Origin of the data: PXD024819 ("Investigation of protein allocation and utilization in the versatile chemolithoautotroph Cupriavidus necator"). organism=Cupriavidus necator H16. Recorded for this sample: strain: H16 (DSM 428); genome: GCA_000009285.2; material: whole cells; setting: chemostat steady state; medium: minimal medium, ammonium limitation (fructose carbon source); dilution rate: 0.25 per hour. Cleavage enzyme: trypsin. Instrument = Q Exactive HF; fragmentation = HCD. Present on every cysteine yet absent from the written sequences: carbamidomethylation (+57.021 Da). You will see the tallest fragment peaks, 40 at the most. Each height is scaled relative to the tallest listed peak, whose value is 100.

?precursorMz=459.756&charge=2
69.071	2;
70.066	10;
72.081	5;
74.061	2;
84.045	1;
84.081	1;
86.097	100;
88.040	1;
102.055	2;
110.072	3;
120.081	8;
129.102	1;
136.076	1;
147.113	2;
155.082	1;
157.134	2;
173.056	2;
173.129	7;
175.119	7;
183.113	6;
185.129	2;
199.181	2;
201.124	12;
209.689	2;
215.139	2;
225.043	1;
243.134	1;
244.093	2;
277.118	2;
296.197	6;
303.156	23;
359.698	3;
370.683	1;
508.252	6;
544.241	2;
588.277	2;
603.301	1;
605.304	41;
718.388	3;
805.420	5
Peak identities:
70.066 → imm P
84.045 → imm E-H2O
86.097 → imm L/I
102.055 → imm E
120.081 → imm F
155.082 → PG internal
173.129 → a2
175.119 → y1
183.113 → b2-H2O
201.124 → b2
277.118 → FE internal
296.197 → b3-H2O
303.156 → y5^2
359.698 → y6^2
508.252 → y4
588.277 → y5-NH3
605.304 → y5
718.388 → y6
805.420 → y7
Matches:
#1 ISLPGFER (99%)
Chemical formula: C42H67N11O12
Theoretical neutral mass: 917.4971 Da
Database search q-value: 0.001
Protein's organism: Cupriavidus necator
Residues whose order the peaks leave open: G5-E7